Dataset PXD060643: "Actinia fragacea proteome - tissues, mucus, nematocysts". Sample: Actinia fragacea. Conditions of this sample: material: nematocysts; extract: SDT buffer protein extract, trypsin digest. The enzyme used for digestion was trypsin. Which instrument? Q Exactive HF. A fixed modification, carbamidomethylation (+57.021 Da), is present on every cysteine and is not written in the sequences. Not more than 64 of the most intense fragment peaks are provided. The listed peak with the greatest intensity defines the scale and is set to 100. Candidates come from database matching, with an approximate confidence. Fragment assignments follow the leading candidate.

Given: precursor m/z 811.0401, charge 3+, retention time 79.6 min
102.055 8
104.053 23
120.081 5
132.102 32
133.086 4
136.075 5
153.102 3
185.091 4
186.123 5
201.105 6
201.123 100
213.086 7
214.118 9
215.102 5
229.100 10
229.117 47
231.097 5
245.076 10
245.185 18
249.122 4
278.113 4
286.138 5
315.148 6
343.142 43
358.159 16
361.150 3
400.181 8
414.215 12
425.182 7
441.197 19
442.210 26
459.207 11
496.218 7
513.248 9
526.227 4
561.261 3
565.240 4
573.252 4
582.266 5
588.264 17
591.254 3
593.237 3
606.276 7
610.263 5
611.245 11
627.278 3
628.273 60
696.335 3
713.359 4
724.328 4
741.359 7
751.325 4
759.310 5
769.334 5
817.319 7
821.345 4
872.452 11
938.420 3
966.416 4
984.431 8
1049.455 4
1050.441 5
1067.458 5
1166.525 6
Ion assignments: 132.102 y1 +I | 245.185 y2 +L | 872.452 y8 | 229.117 b2 +DI | 358.159 b3 +E | 459.207 b4 +T | 606.276 b5 +F | 769.334 b6 +Y | 984.431 b8 +NT | 441.197 b4-H2O | 588.264 b5-H2O | 751.325 b6-H2O | 966.416 b8-H2O | 1067.458 b9-H2O | 1166.525 b10-H2O | 201.123 a2 | 186.123 int. NV-CO | 201.105 int. MP-CO | 213.086 int. ET-H2O | 214.118 int. NV | 215.102 int. VD | 229.100 int. MP | 231.097 int. ET | 245.076 int. DE | 249.122 int. TF | 278.113 int. YN | 286.138 int. VAD | 343.142 int. PMN | 400.181 int. NVAD | 425.182 int. FYN | 442.210 int. PMNV | 513.248 int. PMNVA | 526.227 int. TFYN | 628.273 int. PMNVAD | 102.055 imm E | 104.053 imm M | 120.081 imm F | 136.075 imm Y
Top candidate: DIETFYNTTVDEMPMNVADLI 90%
Precursor error: +0.6 ppm
Intensity explained: 82%
Backbone bonds with an ion: 9 of 20
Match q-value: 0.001
Protein: RNA helicase (LOC116293930, A0A6P8HNP3)
Location: 392-412
Order not fixed by the main ion series: D1-I2, N7-T8, T9-M13, P14-D19